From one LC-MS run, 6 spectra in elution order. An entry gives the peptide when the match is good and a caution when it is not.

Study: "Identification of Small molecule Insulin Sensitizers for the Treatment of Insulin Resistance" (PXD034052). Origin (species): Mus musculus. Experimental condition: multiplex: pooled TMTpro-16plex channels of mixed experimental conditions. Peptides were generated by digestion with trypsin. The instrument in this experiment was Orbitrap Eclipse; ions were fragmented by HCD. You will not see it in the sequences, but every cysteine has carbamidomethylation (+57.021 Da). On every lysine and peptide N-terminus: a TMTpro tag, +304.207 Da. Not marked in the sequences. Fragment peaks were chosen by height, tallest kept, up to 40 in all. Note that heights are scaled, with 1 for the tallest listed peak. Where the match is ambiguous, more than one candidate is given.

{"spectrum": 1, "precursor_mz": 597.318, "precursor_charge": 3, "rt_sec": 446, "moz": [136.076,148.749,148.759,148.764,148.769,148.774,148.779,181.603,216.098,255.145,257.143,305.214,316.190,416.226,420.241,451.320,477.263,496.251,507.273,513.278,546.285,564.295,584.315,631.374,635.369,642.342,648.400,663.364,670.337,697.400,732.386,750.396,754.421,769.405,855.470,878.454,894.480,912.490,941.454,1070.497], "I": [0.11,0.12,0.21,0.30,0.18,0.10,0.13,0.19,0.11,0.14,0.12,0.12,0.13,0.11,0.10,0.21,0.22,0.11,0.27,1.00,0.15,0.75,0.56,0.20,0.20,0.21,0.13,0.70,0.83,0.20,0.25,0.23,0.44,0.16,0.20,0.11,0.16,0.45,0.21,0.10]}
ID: DSRGSGARGLCPPR (90%)
Calculated monoisotopic mass: 1788.9338 Da
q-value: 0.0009
Fragment assignments: {"216.098": "SGA internal", "255.145": "y2-NH3", "305.214": "intact tag", "420.241": "b1", "507.273": "b2", "564.295": "y11++", "635.369": "a3", "642.342": "y5", "663.364": "b3", "855.470": "y7"}

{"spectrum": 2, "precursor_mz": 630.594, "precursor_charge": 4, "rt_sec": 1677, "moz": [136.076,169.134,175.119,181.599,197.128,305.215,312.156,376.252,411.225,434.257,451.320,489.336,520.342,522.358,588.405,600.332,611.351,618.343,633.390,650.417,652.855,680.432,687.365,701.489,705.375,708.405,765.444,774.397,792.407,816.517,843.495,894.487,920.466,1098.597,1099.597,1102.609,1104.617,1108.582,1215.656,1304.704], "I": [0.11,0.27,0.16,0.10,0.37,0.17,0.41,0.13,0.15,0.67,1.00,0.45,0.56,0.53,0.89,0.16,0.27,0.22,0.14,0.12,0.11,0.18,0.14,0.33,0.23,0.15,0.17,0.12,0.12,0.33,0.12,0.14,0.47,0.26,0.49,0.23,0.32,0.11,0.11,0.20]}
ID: EPSSSQPVVPVDVEDQAK (99%)
Calculated monoisotopic mass: 2518.3412 Da
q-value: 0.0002
Fragment assignments: {"169.134": "PV-CO internal", "197.128": "PV internal", "305.215": "intact tag", "312.156": "PVD internal", "411.225": "VPVD internal", "434.257": "b1", "451.320": "y1", "522.358": "y2", "600.332": "b3-H2O", "618.343": "b3", "633.390": "y3-NH3", "650.417": "y3", "652.855": "y9++", "687.365": "b4-H2O", "705.375": "b4", "765.444": "y4", "774.397": "b5-H2O", "792.407": "b5", "894.487": "y5", "920.466": "b6", "1108.582": "y7", "1215.656": "b9", "1304.704": "y9"}

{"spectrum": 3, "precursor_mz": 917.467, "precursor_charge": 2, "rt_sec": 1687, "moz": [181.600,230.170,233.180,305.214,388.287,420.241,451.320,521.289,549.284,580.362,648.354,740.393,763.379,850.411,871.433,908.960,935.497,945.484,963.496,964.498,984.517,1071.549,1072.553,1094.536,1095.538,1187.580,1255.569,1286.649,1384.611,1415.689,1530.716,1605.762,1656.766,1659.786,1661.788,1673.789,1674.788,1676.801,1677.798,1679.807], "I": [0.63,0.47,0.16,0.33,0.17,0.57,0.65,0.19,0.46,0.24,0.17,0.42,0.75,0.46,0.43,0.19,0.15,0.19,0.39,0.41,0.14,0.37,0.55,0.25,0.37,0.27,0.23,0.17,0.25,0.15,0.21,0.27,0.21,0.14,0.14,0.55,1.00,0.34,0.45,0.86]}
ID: DEVDSLMCEK (99%)
Calculated monoisotopic mass: 1832.9145 Da
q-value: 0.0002
Fragment assignments: {"305.214": "intact tag", "420.241": "b1", "451.320": "y1", "521.289": "a2", "549.284": "b2", "580.362": "y2", "648.354": "b3", "740.393": "y3", "763.379": "b4", "850.411": "b5", "871.433": "y4", "935.497": "a6", "945.484": "b6-H2O", "963.496": "b6", "964.498": "b6 isotope", "984.517": "y5", "1071.549": "y6", "1094.536": "b7"}

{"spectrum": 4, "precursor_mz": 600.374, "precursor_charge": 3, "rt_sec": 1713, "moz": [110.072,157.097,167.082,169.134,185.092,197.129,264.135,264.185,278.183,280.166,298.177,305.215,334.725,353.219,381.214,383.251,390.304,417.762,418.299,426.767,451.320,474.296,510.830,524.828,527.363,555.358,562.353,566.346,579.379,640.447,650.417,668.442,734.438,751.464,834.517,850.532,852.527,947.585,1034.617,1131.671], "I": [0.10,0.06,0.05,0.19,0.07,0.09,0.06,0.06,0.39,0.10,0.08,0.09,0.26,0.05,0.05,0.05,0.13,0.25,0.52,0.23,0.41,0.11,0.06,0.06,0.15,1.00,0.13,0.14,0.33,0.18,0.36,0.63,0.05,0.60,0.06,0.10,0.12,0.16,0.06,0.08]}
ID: IHLPSGSAPLAK (55%) or IHLPGSSAPLAK (20%)
The peaks leave doubt about the order of one residue pair.
Fragment assignments (best match): {"110.072": "imm. H", "157.097": "PS-CO internal", "167.082": "PS-H2O internal", "185.092": "PS internal", "278.183": "b2++", "280.166": "LPS-H2O internal", "298.177": "LPS internal", "305.215": "intact tag", "334.725": "b3++", "353.219": "APLA internal", "383.251": "b4++", "390.304": "a1", "417.762": "b5-H2O++", "418.299": "b1", "426.767": "b5++", "451.320": "y1", "474.296": "y7++", "527.363": "a2", "555.358": "b2", "640.447": "a3", "668.442": "b3", "834.517": "b5-H2O", "852.527": "b5", "947.585": "y7", "1034.617": "y8", "1131.671": "y9"}

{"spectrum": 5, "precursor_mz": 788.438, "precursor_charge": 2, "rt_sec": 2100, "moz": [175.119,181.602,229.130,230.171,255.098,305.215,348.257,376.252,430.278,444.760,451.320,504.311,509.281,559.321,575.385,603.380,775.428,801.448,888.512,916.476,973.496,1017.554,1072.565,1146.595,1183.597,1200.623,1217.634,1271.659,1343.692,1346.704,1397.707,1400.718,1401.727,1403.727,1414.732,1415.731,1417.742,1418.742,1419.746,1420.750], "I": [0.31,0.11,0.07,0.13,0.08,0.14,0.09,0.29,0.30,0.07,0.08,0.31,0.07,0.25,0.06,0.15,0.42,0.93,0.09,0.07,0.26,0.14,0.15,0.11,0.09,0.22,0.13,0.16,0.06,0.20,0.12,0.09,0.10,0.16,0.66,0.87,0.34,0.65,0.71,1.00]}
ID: AQVGDLEEALAR (99%)
Calculated monoisotopic mass: 1574.8589 Da
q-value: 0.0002
Fragment assignments: {"175.119": "y1", "229.130": "y2-NH3", "305.215": "intact tag", "348.257": "a1", "376.252": "b1", "430.278": "y4", "504.311": "b2", "559.321": "y5", "575.385": "a3", "603.380": "b3", "775.428": "b5", "801.448": "y7", "888.512": "b6", "916.476": "y8", "973.496": "y9", "1017.554": "b7", "1072.565": "y10", "1146.595": "b8", "1183.597": "y11-NH3", "1200.623": "y11", "1217.634": "b9"}

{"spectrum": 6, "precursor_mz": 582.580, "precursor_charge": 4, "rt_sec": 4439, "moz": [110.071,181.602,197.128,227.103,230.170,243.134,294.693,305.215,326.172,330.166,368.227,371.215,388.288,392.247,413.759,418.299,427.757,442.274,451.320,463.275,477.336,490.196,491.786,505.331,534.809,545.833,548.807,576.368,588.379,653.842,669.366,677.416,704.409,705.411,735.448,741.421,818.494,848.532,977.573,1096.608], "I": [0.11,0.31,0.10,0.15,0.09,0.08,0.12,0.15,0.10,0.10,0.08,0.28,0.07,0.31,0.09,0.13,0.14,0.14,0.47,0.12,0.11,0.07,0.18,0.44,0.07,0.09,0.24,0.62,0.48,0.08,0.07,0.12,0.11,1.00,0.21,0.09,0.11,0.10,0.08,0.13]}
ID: SLAELTACSIELFHK (99%)
Calculated monoisotopic mass: 2326.2852 Da
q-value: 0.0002
Fragment assignments: {"110.071": "imm. H", "243.134": "EL internal", "294.693": "y2++", "305.215": "intact tag", "330.166": "SIE internal", "368.227": "y3++", "392.247": "b1", "451.320": "y1", "477.336": "a2", "490.196": "CSIE internal", "505.331": "b2", "545.833": "y6++", "576.368": "b3", "588.379": "y2", "669.366": "y8++", "677.416": "a4", "705.411": "b4", "735.448": "y3", "818.494": "b5", "848.532": "y4", "977.573": "y5"}